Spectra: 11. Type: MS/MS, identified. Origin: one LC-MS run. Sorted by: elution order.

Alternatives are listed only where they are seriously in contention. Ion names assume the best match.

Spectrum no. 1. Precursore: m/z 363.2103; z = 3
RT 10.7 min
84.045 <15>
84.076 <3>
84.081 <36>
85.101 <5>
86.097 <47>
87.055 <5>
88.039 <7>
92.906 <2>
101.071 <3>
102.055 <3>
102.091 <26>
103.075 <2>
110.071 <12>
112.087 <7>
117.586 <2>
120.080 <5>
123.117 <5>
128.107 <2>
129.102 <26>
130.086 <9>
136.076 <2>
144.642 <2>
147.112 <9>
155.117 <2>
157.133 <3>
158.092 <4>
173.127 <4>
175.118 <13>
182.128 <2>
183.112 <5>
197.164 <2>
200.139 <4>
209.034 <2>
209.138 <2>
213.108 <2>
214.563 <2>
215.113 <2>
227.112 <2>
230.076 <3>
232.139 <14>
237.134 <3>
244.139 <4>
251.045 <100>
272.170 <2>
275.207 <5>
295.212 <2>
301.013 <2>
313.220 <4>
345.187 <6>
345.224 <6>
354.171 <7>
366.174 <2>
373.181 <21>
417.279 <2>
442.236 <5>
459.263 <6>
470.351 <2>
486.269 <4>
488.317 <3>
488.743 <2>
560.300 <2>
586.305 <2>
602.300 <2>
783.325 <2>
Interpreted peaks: imm. L/I = 86.097 | imm. K-NH3 = 84.081 | imm. Q-NH3 = 84.045 | y2 = 232.139 | y1 = 175.118 | imm. R-NH3 = 112.087 | y4 = 459.263 | y3 = 345.224 | b2-NH3 = 183.112 | imm. N = 87.055 | y4-NH3 = 442.236 | y1-NH3 = 158.092 | b2 = 200.139 | b3 = 313.220 | imm. Q = 101.071 | b2-H2O = 182.128 | y2-NH3 = 215.113 | b3-H2O = 295.212
Interpretation: KAISQTNIGR
Match confidence: secure, 99%
Not ruled out: n/a
Formula: C45H82N16O15
Intensity explained: 36%
From protein: ATP-binding protein (NITMOv2_0506, A0A0K2G8N2)
Neutral mass: 1086.609 Da
Order not fixed by the main ion series: K1-A2, S4-T6

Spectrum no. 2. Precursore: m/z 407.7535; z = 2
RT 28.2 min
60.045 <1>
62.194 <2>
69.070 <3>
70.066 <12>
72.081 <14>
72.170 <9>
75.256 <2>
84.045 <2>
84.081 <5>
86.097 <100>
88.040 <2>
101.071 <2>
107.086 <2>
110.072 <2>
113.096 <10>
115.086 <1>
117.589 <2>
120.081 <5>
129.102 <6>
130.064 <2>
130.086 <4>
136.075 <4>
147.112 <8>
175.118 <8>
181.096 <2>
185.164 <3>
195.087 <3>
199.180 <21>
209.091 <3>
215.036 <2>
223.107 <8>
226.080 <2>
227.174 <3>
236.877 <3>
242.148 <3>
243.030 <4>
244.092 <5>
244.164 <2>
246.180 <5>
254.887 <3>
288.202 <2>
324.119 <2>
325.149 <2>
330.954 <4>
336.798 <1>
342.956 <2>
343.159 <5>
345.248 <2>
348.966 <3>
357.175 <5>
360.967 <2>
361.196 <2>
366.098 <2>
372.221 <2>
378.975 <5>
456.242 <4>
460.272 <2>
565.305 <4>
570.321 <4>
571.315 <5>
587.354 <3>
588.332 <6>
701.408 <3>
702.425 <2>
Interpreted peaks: imm. L/I = 86.097 | a2 = 199.180 | imm. V = 72.081 | y1 = 147.112 | y1-H2O = 129.102 | y5 = 588.332 | y2 = 246.180 | internal QD = 244.092 | internal LQD = 357.175 | imm. K-NH3 = 84.081 | internal QDV = 343.159 | y1-NH3 = 130.086 | y5-H2O = 570.321 | internal LQDV = 456.242 | internal LQ = 242.148 | b2 = 227.174 | y3 = 345.248 | imm. Q = 101.071 | imm. D = 88.040 | imm. Q-NH3 = 84.045 | y4 = 460.272
Interpretation: ILQDVVK
Match confidence: secure, 99%
Not ruled out: n/a
Formula: C37H67N9O11
Intensity explained: 59%
From protein: NADPH-dependent 7-cyano-7-deazaguanine reductase (queF, A0A0K2G922)
Neutral mass: 813.492 Da
Order not fixed by the main ion series: none

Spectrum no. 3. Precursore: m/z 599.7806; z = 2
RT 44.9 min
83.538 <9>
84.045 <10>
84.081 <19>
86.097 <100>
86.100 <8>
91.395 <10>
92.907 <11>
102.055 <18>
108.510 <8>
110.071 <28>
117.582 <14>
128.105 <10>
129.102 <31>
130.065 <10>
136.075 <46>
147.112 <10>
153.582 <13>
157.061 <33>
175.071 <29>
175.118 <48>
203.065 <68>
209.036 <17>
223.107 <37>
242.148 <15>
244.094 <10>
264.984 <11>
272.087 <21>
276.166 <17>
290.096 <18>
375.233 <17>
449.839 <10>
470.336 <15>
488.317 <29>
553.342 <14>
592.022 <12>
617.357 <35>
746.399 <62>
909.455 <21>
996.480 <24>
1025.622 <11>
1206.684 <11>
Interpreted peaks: imm. L/I = 86.097 | b2 = 203.065 | y6 = 746.399 | y1 = 175.118 | imm. Y = 136.075 | y5 = 617.357 | a2 = 175.071 | y4 = 488.317 | b3-H2O = 272.087 | y7 = 909.455 | b3 = 290.096 | imm. E = 102.055 | y2 = 276.166 | y3 = 375.233 | imm. E-H2O = 84.045
Interpretation: SDSYEELVTR
Match confidence: secure, 99%
Not ruled out: n/a
Formula: C50H79N13O21
Intensity explained: 57%
From protein: Putative Toluene tolerance-type auxiliary component of ABC-type transport system (NITMOv2_3929, A0A0K2GHH4)
Neutral mass: 1197.547 Da
Order not fixed by the main ion series: S1-D2

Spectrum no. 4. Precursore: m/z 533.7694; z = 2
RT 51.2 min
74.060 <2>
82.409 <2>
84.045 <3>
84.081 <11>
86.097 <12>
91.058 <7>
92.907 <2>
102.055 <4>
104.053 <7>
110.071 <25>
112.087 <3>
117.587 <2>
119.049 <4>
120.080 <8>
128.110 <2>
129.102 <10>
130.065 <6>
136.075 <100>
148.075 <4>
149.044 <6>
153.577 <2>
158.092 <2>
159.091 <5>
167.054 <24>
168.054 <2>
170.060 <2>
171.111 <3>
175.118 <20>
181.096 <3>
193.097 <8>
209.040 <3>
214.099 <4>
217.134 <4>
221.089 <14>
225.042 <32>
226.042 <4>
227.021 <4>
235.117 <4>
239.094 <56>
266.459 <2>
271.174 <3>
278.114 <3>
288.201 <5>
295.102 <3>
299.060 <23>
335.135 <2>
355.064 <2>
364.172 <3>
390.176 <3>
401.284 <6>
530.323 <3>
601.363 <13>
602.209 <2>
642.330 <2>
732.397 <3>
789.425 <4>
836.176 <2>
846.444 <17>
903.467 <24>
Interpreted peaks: imm. Y = 136.075 | y9 = 903.467 | y1 = 175.118 | y8 = 846.444 | b2 = 221.089 | y5 = 601.363 | imm. L/I = 86.097 | a2 = 193.097 | imm. M = 104.053 | y3 = 401.284 | y2 = 288.201 | y7 = 789.425 | imm. E = 102.055 | y4 = 530.323 | y2-NH3 = 271.174 | y6 = 732.397 | imm. E-H2O = 84.045 | imm. R-NH3 = 112.087 | b3 = 278.114 | b4 = 335.135 | y1-NH3 = 158.092
Interpretation: YGGGMAEILR
Match confidence: secure, 99%
Not ruled out: n/a
Formula: C46H75N13O14S
Intensity explained: 47%
From protein: Trehalose synthase (treT, A0A0K2GH21)
Neutral mass: 1065.524 Da
Order not fixed by the main ion series: none

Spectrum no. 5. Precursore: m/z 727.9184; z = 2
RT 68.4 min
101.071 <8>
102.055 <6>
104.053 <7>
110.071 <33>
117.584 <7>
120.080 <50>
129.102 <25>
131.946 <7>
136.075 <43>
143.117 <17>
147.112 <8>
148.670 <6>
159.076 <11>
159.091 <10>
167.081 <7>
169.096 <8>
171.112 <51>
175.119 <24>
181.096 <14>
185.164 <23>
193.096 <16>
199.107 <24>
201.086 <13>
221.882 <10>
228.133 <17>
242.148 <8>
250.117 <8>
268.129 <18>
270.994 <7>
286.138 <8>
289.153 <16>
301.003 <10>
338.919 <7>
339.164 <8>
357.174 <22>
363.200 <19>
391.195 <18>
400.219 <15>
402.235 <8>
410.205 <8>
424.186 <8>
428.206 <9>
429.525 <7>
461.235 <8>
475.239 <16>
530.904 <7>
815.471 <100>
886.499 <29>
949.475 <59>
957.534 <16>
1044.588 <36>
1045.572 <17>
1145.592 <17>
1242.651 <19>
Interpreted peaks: y7 = 815.471 | imm. F = 120.080 | y10 = 1044.588 | y8 = 886.499 | y1 = 175.119 | a2 = 185.164 | internal PTSA = 357.174 | y12 = 1242.651 | internal PTS-H2O = 268.129 | y9 = 957.534 | internal PTS = 286.138
Interpretation: IVPTSAAPVSLFPR
Match confidence: probable, 90%
Not ruled out: n/a
Formula: C68H111N17O18
Intensity explained: 35%
From protein: Putative ATP-dependent DNA helicase Lhr (NITMOv2_1042, A0A0K2G950)
Neutral mass: 1453.822 Da
Order not fixed by the main ion series: I1-V2, P3-T4, P8-P13

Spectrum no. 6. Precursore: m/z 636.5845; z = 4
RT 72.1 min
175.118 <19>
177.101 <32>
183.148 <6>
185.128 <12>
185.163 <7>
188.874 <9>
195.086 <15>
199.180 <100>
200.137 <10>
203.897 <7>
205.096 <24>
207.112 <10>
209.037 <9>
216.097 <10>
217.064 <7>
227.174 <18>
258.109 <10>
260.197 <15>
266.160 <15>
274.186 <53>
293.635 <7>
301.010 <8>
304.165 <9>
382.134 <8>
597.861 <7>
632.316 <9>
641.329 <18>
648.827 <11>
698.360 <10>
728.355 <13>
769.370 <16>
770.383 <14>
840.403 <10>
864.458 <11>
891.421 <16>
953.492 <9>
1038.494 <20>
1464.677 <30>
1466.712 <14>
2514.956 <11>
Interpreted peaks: a2 = 199.180 | y12 = 1464.677 | y8 = 1038.494 | y5 = 641.329 | b2 = 227.174 | y7 = 891.421 | y2 = 260.197 | y6 = 728.355 | internal GFV = 304.165 | internal HDE = 382.134
Interpretation: LIGFVNLGHKPSLEFYSHDELK
Match confidence: probable, 90%
Not ruled out: n/a
Formula: C119H179N29O33
Intensity explained: 39%
From protein: histidine kinase (NITMOv2_1387, A0A0K2GAB1)
Neutral mass: 2542.309 Da
Order not fixed by the main ion series: G3-K10, P11-E14, H18-E20, L21-K22

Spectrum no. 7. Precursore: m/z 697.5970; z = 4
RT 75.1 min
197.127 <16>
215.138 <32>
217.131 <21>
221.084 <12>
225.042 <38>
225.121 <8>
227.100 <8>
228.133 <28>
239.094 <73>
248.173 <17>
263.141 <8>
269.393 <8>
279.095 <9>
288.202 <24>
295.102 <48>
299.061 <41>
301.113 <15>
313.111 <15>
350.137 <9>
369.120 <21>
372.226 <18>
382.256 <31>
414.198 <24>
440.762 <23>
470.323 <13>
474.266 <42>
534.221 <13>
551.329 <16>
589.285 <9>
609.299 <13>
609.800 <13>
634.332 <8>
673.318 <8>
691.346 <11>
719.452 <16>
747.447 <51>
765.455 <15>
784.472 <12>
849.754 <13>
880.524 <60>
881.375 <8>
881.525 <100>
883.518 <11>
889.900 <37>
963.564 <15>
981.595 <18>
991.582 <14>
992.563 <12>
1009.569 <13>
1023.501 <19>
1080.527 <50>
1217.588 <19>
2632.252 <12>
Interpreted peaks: b7-H2O = 747.447 | y10 = 1080.527 | y4 = 474.266 | y16++ = 889.900 | a2 = 215.138 | y11 = 1217.588 | y9 = 1023.501 | b5-H2O = 551.329 | b7 = 765.455 | b9-H2O = 991.582 | y11++ isotope = 609.800 | b9 = 1009.569 | y11++ = 609.299 | b9-NH3 = 992.563 | y5 = 589.285 | y6-NH3 = 673.318 | y16-NH3++ = 881.375 | b2-H2O = 225.121
Interpretation: ELLGRPVPFPEDGYHGGYITDVAER
Match confidence: probable, 90%
Not ruled out: n/a
Formula: C126H187N33O39
Intensity explained: 32%
From protein: Arginine--tRNA ligase (argS, A0A0K2GGE3)
Neutral mass: 2786.359 Da
Order not fixed by the main ion series: E1-V7, P8-F9, P10-Y14, G17-T20, V22-R25

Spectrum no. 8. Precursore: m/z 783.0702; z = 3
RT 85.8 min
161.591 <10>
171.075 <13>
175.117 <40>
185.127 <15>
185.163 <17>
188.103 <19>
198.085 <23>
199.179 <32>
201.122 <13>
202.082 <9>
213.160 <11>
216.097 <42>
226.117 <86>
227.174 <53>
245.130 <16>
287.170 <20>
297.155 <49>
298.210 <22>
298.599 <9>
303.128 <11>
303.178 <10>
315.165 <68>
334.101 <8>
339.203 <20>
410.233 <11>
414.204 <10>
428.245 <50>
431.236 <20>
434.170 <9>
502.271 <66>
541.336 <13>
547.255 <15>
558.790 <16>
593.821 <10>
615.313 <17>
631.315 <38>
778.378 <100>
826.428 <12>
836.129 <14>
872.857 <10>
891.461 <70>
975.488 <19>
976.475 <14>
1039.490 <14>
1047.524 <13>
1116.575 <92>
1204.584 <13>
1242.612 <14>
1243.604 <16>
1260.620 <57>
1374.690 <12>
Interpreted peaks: y6 = 778.378 | y9 = 1116.575 | internal PQ = 226.117 | y7 = 891.461 | b3 = 315.165 | y4 = 502.271 | y11 = 1260.620 | internal LI = 227.174 | b4 = 428.245 | b3-H2O = 297.155 | b2 = 216.097 | y1 = 175.117 | y5 = 631.315 | internal LI-CO = 199.179 | b2-H2O = 198.085 | internal PQI = 339.203 | a3 = 287.170 | y3 = 431.236 | a2 = 188.103 | internal VL-CO = 185.163 | internal PQIFE = 615.313 | y11-NH3 = 1243.604 | y9++ = 558.790 | internal IM = 245.130 | y11-H2O = 1242.612 | internal TV = 201.122 | b5 = 541.336 | b4-H2O = 410.233 | internal TSN = 303.128 | internal VL = 213.160 | y3-NH3 = 414.204 | y2 = 303.178 | internal SN = 202.082 | internal MTSN = 434.170
Interpretation: NTVLIMTSNIGSPQIFEAQQR
Match confidence: secure, 99%
Not ruled out: n/a
Formula: C101H167N29O33S
Intensity explained: 84%
From protein: Chaperone protein ClpB (clpB, A0A0K2GCG7)
Neutral mass: 2346.189 Da
Order not fixed by the main ion series: N1-T2, M6-I10, G11-S12, P13-Q14

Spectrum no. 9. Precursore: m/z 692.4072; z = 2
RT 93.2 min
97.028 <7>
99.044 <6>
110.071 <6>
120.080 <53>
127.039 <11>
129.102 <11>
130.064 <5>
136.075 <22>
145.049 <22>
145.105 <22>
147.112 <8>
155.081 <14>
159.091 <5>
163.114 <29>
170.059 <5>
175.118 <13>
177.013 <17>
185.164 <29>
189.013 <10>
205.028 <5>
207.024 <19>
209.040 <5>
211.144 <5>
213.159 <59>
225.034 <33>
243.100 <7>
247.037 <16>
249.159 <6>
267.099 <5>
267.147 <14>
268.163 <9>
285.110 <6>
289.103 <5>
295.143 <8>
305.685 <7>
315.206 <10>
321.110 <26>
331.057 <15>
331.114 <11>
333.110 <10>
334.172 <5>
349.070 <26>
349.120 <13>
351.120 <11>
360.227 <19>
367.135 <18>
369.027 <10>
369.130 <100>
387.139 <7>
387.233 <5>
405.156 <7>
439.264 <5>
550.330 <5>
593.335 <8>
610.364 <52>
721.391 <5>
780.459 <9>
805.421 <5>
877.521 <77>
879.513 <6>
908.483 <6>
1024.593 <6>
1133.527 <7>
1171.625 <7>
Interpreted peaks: y8 = 877.521 | b2 = 213.159 | imm. F = 120.080 | y5 = 610.364 | a2 = 185.164 | b3 = 360.227 | y1 = 175.118 | internal PGI = 268.163 | y5-NH3 = 593.335 | y9 = 1024.593 | y8++ = 439.264
Interpretation: LVFFPGIPPQLR
Match confidence: secure, 99%
Not ruled out: n/a
Formula: C69H106N16O14
Intensity explained: 33%
From protein: histidine kinase (NITMOv2_1387, A0A0K2GAB1)
Neutral mass: 1382.800 Da
Order not fixed by the main ion series: L1-V2, P5-I7, P8-L11

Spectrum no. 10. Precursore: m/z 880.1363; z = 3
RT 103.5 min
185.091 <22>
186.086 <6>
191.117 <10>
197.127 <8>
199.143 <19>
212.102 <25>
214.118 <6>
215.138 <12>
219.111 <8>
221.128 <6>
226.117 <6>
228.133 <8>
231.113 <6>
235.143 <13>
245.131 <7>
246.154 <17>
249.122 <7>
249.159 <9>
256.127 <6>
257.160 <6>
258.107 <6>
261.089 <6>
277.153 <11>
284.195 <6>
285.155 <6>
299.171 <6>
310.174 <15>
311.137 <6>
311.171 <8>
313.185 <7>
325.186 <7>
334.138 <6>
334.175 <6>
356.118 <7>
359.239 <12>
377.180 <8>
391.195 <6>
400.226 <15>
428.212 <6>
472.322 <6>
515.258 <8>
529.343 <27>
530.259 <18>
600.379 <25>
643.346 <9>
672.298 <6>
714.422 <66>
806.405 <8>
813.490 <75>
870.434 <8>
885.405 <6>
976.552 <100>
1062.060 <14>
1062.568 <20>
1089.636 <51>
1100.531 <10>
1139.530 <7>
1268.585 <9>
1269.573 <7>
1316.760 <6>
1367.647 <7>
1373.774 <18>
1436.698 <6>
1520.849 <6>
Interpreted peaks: y9 = 976.552 | y8 = 813.490 | y7 = 714.422 | y10 = 1089.636 | y5 = 529.343 | y6 = 600.379 | b2 = 199.143 | y14 = 1373.774 | y2 = 246.154 | y3 = 359.239 | internal LY = 277.153 | internal AF-CO = 191.117 | b11-H2O = 1100.531 | internal LY-CO = 249.159 | internal AF = 219.111 | internal IN = 228.133 | b9 = 870.434 | internal YVN = 377.180 | b3 = 313.185 | internal FT = 249.122 | internal GLL = 284.195 | y15 = 1520.849 | y4 = 472.322 | b4 = 428.212 | y13 = 1316.760 | internal VN = 214.118 | internal FT-CO = 221.128 | internal VNA = 285.155 | internal FT-H2O = 231.113 | internal NA = 186.086 | internal INA = 299.171
Interpretation: VVNDGSINAFTFGGGLLYVNAGLIAR
Match confidence: secure, 99%
Not ruled out: n/a
Formula: C120H188N32O35
Intensity explained: 64%
From protein: Peptidase M48 domain-containing protein (NITMOv2_1069, A0A0K2G986)
Neutral mass: 2637.387 Da
Order not fixed by the main ion series: G5-A9, F10-T11, G14-L16, A25-R26

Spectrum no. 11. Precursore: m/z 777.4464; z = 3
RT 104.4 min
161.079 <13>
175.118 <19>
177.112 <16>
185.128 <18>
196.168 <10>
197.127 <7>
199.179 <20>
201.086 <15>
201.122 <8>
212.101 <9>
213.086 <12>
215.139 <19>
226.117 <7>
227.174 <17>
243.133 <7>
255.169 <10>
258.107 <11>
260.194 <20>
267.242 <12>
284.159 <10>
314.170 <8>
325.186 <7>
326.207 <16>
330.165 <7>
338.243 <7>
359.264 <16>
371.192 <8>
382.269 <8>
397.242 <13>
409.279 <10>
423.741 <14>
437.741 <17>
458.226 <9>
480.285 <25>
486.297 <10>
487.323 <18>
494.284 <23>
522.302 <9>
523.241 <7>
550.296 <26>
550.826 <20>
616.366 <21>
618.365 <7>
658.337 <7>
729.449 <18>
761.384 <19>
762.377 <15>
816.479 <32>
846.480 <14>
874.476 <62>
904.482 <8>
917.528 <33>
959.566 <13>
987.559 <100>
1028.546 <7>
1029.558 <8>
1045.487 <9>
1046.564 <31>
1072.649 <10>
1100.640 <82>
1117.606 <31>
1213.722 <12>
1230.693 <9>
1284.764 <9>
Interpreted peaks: b9 = 987.559 | b10 = 1100.640 | b8 = 874.476 | y8 = 917.528 | y7 = 816.479 | y9 = 1046.564 | y10 = 1117.606 | b5 = 550.296 | b9++ = 494.284 | y5 = 616.366 | y2 = 260.194 | internal LL-CO = 199.179 | b10++ = 550.826 | internal IE-CO = 215.139 | b7 = 761.384 | y6 = 729.449 | y4 = 487.323 | internal LA = 185.128 | internal LL = 227.174 | b8++ = 437.741 | y3 = 359.264 | internal AE = 201.086 | a8 = 846.480 | a9 = 959.566 | b11 = 1213.722 | internal EQ = 258.107 | a10 = 1072.649 | internal SLEQ = 458.226 | b12 = 1284.764 | y11 = 1230.693 | internal PN = 212.101 | a5 = 522.302 | internal SL = 201.122 | internal LEQ = 371.192 | internal LAE = 314.170 | internal IE = 243.133 | internal SLE = 330.165 | internal PNL = 325.186
Interpretation: LGIEHPNLLILAETSLEQVLK
Match confidence: secure, 99%
Not ruled out: n/a
Formula: C106H180N26O32
Intensity explained: 74%
From protein: DNA repair protein RadA (radA, A0A0K2GBC9)
Neutral mass: 2329.317 Da
Order not fixed by the main ion series: L1-H5, P6-N7, L20-K21

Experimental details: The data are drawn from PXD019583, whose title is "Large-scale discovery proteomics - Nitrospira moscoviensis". Species of origin: Nitrospira moscoviensis. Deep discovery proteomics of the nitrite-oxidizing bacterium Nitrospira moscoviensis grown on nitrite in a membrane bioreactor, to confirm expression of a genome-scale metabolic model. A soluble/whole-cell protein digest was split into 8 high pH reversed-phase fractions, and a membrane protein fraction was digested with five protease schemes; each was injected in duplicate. Recorded for this sample: run type: fraction series; strain: M-1; genome: NZ_CP011801.1; material: cells; medium: NOB mineral salts medium with nitrite; setting: membrane bioreactor, steady state; extract: soluble protein fraction, high pH reversed-phase fractionated; fraction: high pH fraction 8. The proteins underwent trypsin digestion. Note that the instrument was Q Exactive.